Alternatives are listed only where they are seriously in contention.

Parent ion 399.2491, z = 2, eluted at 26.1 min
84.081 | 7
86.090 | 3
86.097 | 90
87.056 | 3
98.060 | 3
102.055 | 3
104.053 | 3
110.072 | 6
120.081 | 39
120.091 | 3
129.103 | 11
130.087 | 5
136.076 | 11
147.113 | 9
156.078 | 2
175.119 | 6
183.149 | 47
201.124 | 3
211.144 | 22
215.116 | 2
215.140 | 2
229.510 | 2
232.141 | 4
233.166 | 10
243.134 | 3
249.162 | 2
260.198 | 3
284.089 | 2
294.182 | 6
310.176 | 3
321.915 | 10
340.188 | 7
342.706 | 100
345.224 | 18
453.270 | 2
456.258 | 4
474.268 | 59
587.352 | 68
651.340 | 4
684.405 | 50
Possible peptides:
1) IPLEIGR	secure
Modifications: none | Formula: C36H64N10O10 | Precursor error: +3.7 ppm | Matched intensity: 77% | Backbone bonds with an ion: 6 of 6
Peak annotations: Imm-L/I at 86.10; Imm-E at 102.06; y1 at 175.12; a2 at 183.15; b2 at 211.14; y2-NH3 at 215.12; internal LE-CO at 215.14; y2 at 232.14; internal LE at 243.13; y5^2+ at 294.18; internal PLE at 340.19; y6^2+ at 342.71; y3 at 345.22; b4 at 453.27; y4-H2O at 456.26; y4 at 474.27; y5 at 587.35; y6 at 684.41

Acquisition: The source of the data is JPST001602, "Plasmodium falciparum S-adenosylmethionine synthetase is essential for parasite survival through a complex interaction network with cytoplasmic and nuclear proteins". Sample conditions: organism: Plasmodium falciparum; strain: NF54; extract: streptavidin pull-down of biotinylated proteins; method: nanoLC-MS/MS Orbitrap Exploris 480 DDA positive mode. Protease: trypsin. Fragmentation = HCD.